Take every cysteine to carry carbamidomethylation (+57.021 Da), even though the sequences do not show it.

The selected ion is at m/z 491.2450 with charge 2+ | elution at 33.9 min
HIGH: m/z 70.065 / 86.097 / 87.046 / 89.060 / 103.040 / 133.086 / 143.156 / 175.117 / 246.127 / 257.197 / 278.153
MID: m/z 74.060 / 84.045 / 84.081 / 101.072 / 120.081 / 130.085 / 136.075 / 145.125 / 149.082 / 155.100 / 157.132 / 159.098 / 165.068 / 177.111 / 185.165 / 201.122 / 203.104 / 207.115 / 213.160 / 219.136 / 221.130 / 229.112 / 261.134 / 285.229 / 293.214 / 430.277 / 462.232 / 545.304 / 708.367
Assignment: CLYDAIAR
Reliability: 0.98
Mods: only the fixed ones
Molecular formula: C42H68N12O13S
Monoisotopic mass: 980.4750 Da
Precursor mass error: +0.5 ppm
Bond coverage: 4 of 7
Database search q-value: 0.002
Fragment assignments: 86.097 = L/I immonium; 136.075 = Y immonium; 175.117 = y1+; 246.127 = a2+; 430.277 = y4+; 545.304 = y5+; 708.367 = y6+

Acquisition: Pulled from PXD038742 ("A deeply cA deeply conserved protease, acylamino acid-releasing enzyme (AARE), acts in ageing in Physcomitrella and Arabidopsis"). The sample: organism: Physcomitrella patens. The proteins had been digested by trypsin. Instrument = Q Exactive.